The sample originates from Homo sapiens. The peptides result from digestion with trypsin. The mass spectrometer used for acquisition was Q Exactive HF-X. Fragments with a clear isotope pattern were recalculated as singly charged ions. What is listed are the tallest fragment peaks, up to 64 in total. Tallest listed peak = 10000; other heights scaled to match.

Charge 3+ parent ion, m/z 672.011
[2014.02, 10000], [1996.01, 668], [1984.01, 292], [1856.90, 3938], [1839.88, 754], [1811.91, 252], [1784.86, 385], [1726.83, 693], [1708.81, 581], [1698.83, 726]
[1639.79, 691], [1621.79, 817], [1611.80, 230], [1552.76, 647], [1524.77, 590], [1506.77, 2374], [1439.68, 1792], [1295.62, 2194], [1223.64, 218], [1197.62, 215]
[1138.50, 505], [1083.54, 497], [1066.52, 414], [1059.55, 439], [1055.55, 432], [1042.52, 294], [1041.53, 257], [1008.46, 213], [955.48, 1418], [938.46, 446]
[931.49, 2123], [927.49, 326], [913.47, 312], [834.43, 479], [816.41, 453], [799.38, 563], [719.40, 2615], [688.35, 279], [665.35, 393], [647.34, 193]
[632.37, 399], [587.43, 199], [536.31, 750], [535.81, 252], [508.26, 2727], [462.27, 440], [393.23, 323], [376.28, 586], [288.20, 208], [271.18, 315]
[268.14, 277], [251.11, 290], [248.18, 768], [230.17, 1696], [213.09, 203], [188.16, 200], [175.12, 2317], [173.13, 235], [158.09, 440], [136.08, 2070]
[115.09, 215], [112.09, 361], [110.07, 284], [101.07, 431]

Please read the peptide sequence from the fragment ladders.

For precursor m/z 672.011 and charge 3+: neutral mass 2013.011 Da.

y ladder (C-terminus first), start = water + proton (19.018):
y1 175.12: +156.10 = R
y2 288.20: +113.08 = L/I
y4 462.27: +174.07 = a gap consistent with S + S
y6 632.37: +170.10 = a gap that could be A + V, or G + L/I
y7 719.40: +87.03 = S
y8 834.43: +115.03 = D
y9 931.49: +97.06 = P
y10 1059.55: +128.06 = Q
y(n) 1506.77: +447.22 = a gap, not read here
y(n) 1621.79: +115.02 = D
From the final y ion to the full peptide (MH+): 392.23 = Y with the terminal +229.16

The b series goes from the N-terminus, and its starting value is a proton (1.007):
b1 393.23: +392.22 = Y with the terminal +229.16
b2 508.26: +115.03 = D
b4 799.38: +291.12 = a gap that could be Q + Y
b5 955.48: +156.10 = R
b6 1083.54: +128.06 = Q
b8 1295.62: +212.08 = a gap that could be D + P
b10 1439.68: +144.06 = a gap that could be G + S
b11 1552.76: +113.08 = L/I
b12 1639.79: +87.03 = S
b13 1726.83: +87.04 = S
Subtracting water and the last b ion from MH+: 269.18 = a gap that could be L/I + R

b 1439.68 plus y 632.37 differs from the neutral mass plus two protons by 57.02 = G

Together the steps give (+229.16)-YD{291.12}RQPDSGLSSLR, with each open stretch written as its mass. L is written for L/I.

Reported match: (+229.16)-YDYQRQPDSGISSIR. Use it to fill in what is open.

The gap of 291.12 is YQ, calculated 291.122.
Total: 2013.012 Da calculated, 2013.011 Da from the precursor.

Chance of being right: 0.99
Ions assigned: y1 (175.12), y2 (288.20), y4 (462.27), y6 (632.37), y7 (719.40), y8 (834.43), y9 (931.49), y10 (1059.55), y13 (1506.77), y14 (1621.79), b1 (393.23), b2 (508.26), b4 (799.38), b5 (955.48), b6 (1083.54), b8 (1295.62), b10 (1439.68), b11 (1552.76), b12 (1639.79), b13 (1726.83), y1-17 (158.09), y2-17 (271.18), y9-18 (913.47), y10-18 (1041.53), y10-17 (1042.52), b5-17 (938.46), b6-17 (1066.52), b13-18 (1708.81), a5 (927.49), a6 (1055.55), a11 (1524.77), a12 (1611.80), a13 (1698.83), prec (2014.02), int. PD (213.09), imm Q (101.07), imm R-17 (112.09), imm Y (136.08), intact tag (230.17)